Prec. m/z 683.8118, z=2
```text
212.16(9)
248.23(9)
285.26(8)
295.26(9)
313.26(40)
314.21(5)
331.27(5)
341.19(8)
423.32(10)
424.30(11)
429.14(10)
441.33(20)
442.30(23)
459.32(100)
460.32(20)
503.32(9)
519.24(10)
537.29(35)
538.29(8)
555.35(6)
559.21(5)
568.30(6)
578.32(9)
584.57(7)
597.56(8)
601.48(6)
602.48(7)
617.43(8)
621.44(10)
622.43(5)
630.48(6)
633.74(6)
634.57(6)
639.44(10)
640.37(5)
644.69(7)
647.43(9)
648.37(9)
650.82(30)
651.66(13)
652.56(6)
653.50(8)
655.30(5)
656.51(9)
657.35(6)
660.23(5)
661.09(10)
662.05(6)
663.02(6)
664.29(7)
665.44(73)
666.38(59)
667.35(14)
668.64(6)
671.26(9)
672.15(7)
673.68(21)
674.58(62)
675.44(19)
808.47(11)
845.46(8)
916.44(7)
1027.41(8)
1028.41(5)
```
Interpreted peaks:
503.32	y(4)
602.48	y(5)
845.46	y(7)
916.44	y(8)
423.32	y(7) 2+ or a(4)
674.58	prec-H2O 2+
Match: M(+15.99)DSTANEVEQVK
Match confidence: 90%
Formula: C54H91N15O24S
Theoretical neutral mass: 1365.6082 Da
Error: +0.6 ppm
Matched intensity: 11%
Bond coverage: 4 of 11
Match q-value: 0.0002
Stretches of unproven order: M1-T4, N6-E7, E9-K12

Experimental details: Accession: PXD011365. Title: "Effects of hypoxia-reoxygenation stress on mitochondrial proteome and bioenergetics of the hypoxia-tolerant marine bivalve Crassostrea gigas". The sample was sourced from Magallana gigas. Sample conditions: material: gill mitochondria; extract: phosphoprotein-enriched mitochondrial proteins. The digest was prepared with trypsin. Expect fragment mass errors of up to 0.5 m/z.